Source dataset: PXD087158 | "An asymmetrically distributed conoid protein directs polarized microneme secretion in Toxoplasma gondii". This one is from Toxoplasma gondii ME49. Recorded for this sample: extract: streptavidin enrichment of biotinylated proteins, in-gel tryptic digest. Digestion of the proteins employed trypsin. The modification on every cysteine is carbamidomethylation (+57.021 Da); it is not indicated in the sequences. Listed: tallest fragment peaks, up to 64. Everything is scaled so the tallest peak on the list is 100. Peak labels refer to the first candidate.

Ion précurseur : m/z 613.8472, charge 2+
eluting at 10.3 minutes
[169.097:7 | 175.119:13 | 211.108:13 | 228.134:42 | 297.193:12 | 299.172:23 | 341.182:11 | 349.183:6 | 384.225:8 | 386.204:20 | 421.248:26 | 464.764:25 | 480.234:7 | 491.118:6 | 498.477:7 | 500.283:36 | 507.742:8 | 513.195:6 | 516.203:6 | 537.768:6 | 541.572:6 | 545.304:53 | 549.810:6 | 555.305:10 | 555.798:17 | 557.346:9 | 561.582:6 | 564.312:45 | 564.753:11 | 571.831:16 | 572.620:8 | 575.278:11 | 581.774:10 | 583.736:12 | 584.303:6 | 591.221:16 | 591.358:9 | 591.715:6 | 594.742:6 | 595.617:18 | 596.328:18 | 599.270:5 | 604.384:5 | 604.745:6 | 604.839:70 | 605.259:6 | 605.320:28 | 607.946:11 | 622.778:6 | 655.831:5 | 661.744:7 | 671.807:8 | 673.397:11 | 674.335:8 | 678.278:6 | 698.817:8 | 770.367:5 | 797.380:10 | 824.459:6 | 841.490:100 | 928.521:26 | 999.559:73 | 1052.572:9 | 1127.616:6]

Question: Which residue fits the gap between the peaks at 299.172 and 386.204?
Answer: A difference of 87.032 is observed; it matches serine (S), residue mass 87.032.

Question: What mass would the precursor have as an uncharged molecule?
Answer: 1225.680 Da, calculated as (m/z − 1.00728) × 2.

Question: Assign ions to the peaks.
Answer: internal PA = 169.10, y1 = 175.12, b2-NH3 = 211.11, b2 = 228.13, internal PAK = 297.19, b3 = 299.17, y3 = 349.18, internal SPAK = 384.23, b4 = 386.20, y8²⁺ = 421.25, y9²⁺ = 464.76, y10²⁺ = 500.28, y5 = 545.30, y11-H2O²⁺ = 555.31, y11-NH3²⁺ = 555.80, y11²⁺ = 564.31, precursor-H2O²⁺ = 604.84, y6 = 673.40, y8-NH3 = 824.46, y8 = 841.49, y9 = 928.52, y10 = 999.56, b11 = 1052.57, y11 = 1127.62

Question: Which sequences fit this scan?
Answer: VQASPAKPVSSR, probability 99%

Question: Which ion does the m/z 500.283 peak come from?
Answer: The peak at m/z 500.283 is assigned to y10²⁺, which represents the last 10 residues (ASPAKPVSSR), charge 2+.